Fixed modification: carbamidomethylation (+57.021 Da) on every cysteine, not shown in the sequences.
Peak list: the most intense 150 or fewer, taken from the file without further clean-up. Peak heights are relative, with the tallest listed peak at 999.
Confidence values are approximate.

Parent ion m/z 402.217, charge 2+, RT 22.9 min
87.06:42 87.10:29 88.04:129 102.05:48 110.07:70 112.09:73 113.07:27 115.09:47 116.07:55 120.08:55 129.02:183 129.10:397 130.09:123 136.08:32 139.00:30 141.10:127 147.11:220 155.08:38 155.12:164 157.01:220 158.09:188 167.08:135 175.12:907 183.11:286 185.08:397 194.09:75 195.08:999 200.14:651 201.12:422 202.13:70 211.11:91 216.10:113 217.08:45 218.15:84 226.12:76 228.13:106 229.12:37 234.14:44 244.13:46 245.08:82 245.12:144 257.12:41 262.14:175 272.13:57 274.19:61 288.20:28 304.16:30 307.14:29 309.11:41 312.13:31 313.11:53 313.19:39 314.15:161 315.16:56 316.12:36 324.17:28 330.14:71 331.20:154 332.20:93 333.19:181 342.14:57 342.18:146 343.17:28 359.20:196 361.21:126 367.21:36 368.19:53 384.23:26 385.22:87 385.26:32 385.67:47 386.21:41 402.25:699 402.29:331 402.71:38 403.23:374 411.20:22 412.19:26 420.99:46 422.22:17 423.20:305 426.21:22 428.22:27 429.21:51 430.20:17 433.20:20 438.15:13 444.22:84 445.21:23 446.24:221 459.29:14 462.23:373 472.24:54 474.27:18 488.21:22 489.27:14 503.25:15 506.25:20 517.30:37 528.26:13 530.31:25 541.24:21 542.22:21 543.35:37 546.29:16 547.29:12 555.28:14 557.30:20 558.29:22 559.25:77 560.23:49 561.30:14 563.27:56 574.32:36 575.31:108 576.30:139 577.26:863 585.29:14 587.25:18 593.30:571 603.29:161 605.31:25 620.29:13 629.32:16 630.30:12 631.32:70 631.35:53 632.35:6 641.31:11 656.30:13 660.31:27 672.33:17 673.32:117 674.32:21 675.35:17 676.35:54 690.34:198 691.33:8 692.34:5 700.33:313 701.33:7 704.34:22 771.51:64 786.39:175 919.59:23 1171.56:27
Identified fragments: 147.11 y1 +K; 361.21 y3 +VD; 489.27 y4 +Q; 576.30 y5 +S; 690.34 y6 +N; 228.13 b2 +LN; 315.16 b3 +S; 129.10 y1-H2O; 130.09 y1-NH3; 244.13 y2-H2O; 472.24 y4-NH3; 558.29 y5-H2O; 672.33 y6-H2O; 673.32 y6-NH3; 211.11 b2-NH3; 200.14 a2; 87.06 imm N; 88.04 imm D; 674.32 y6-NH3+i
Top candidate: LNSQVDK - 0.99
Chemical formula: C33H58N10O13
Intensity explained: 16%
Protein match: Peptidase M13 C-terminal domain-containing protein (g.26127, A0A1B6EU82)
Residues: 58-64
Stretches of unproven order: V5-D6

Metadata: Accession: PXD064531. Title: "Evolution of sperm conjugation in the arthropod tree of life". Recorded for this sample: organism: Cuerna striata; material: spermatostyles (pooled from several males); extract: SDS-PAGE gel slice, in-gel tryptic digest; fraction: gel slice 2. The digest was prepared with trypsin. Tandem mass spectra were obtained on Orbitrap Fusion Lumos.